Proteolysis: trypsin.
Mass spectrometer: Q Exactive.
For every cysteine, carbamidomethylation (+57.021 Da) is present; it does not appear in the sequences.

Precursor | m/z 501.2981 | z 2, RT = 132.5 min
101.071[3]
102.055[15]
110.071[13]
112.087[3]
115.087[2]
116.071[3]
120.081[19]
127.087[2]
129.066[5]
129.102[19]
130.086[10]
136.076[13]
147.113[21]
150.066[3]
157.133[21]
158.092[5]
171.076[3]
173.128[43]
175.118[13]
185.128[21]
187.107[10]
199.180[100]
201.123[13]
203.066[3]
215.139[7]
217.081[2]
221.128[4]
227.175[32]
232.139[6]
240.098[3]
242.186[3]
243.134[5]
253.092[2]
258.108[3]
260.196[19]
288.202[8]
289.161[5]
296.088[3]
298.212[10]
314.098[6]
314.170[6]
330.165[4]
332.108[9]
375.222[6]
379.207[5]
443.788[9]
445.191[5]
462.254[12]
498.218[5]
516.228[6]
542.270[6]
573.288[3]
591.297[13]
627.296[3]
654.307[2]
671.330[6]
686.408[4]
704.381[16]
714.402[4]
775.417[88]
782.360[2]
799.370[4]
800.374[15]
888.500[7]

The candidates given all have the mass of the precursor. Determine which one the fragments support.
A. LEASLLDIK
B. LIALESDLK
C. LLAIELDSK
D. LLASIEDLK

The answer is B, LIALESDLK.

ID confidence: very high
Matched peaks: 102.055 = imm E | 129.102 = y1-H2O | 130.086 = y1-NH3 | 147.113 = y1 | 157.133 = int. IA-CO | 185.128 = int. IA | 199.180 = a2 | 203.066 = int. SD | 215.139 = int. LE-CO | 217.081 = int. ES | 227.175 = b2 | 242.186 = y2-H2O | 243.134 = int. LE | 260.196 = y2 | 298.212 = b3 | 314.098 = int. ESD-H2O | 314.170 = int. ALE | 330.165 = int. LES | 332.108 = int. ESD | 375.222 = y3 | 379.207 = y7-H2O++ | 445.191 = int. LESD | 462.254 = y4 | 573.288 = y5-H2O | 591.297 = y5 | 704.381 = y6 | 775.417 = y7 | 888.500 = y8